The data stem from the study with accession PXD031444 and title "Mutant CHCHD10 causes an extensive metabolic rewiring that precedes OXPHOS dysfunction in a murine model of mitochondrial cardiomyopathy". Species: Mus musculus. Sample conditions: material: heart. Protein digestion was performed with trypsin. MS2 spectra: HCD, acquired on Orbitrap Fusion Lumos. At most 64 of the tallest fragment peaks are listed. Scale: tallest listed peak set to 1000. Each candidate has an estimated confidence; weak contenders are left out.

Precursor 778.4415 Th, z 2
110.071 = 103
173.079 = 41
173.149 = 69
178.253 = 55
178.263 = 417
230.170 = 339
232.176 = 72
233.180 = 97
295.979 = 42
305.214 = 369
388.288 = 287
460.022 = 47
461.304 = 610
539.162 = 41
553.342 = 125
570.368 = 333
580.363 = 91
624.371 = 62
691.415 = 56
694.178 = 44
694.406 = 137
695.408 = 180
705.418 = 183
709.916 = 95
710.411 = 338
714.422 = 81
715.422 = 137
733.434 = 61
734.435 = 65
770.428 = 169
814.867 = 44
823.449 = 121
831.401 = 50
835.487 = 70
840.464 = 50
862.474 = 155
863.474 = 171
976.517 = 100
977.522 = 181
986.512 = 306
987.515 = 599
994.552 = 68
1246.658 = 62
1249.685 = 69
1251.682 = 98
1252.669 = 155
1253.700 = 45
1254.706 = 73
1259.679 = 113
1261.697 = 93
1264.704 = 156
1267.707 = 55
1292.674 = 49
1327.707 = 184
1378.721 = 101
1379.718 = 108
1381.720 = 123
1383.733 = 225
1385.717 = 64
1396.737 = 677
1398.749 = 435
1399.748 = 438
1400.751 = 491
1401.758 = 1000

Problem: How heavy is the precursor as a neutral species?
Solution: 1554.868 Da, which is the difference m/z − 1.00728 multiplied by 2.

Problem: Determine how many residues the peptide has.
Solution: The peptide has 7 residues.

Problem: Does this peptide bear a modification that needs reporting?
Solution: Modified: yes (a TMTpro tag on K2 and a TMTpro tag on K6).

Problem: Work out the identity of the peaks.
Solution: [(580.363, "y2 +K(+304.21)E"), (694.406, "y3 +N"), (823.449, "y4 +E"), (986.512, "y5 +Y"), (709.916, "y6^2+ +K(+304.21)"), (570.368, "b2 +HK(+304.21)"), (733.434, "b3 +Y"), (862.474, "b4 +E"), (976.517, "b5 +N"), (553.342, "b2-NH3"), (715.422, "b3-H2O"), (110.071, "immonium H"), (305.214, "whole tag"), (863.474, "b4 isotope")]

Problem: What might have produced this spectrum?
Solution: HK(+304.21)YENK(+304.21)E (secure)

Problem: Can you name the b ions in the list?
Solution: b2, b3, b4 and b5.

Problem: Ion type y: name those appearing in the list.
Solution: y2, y3, y4, y5 and y6.